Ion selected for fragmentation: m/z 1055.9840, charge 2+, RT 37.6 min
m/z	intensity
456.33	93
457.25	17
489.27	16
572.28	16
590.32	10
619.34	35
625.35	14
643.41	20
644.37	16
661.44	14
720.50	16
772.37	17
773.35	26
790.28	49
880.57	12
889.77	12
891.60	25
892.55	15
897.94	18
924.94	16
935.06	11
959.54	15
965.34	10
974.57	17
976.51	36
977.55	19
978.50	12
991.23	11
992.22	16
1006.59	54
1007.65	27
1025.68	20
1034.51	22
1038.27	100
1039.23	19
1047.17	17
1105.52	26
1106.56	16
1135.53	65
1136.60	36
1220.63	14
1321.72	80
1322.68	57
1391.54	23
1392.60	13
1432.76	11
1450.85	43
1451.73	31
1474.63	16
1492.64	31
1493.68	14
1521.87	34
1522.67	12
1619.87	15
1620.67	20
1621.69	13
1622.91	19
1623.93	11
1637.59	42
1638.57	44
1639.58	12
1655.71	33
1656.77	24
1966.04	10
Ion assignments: y4 at 456.33, y5 +Y at 619.34, y6 +T at 720.50, y8 +GN at 891.60, y9 +D at 1006.59, y10 +E at 1135.53, y11 +W at 1321.72, y12 +E at 1450.85, y13 +A at 1521.87, y14 +T at 1622.91, b4 at 489.27, b5 +T at 590.32, b6 +A at 661.44, b7 +E at 790.28, b8 +W at 976.51, b9 +E at 1105.52, b10 +D at 1220.63, b12 +GN at 1391.54, b13 +T at 1492.64, b14 +Y at 1655.71, y12-H2O at 1432.76, b5-H2O at 572.28, b6-H2O at 643.41, b7-H2O at 772.37, b7-NH3 at 773.35, b8-NH3 at 959.54, b13-H2O at 1474.63, b14-H2O at 1637.59, parent-H2O²⁺ at 1047.17, y4+i at 457.25, y8+i at 892.55, b8+i at 977.55, y9+i at 1007.65, b9+i at 1106.56, y10+i at 1136.60, y11+i at 1322.68, b12+i at 1392.60, y12+i at 1451.73, b13+i at 1493.68, y13+i at 1522.67, y14+i at 1623.93, b14-H2O+i at 1638.57, b14+i at 1656.77
Ranking:
  [Carbamidomethyl]-TSNETAEWEDGNTYPVIK: tentative
  TSNE[Carbamidomethyl]TAEWEDGNTYPVIK: doubtful
Observed mass: 2109.953 Da

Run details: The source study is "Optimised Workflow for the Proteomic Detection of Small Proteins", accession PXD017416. The sample was prepared from Bacillus subtilis subsp. subtilis str. 168. Recorded for this sample: strain: 168 trp+; material: cells (intracellular proteins); extract: Lys-C digest; method: LTQ Orbitrap Elite, CID. The data were collected using CID fragmentation. Expect fragment mass errors of up to 0.5 m/z.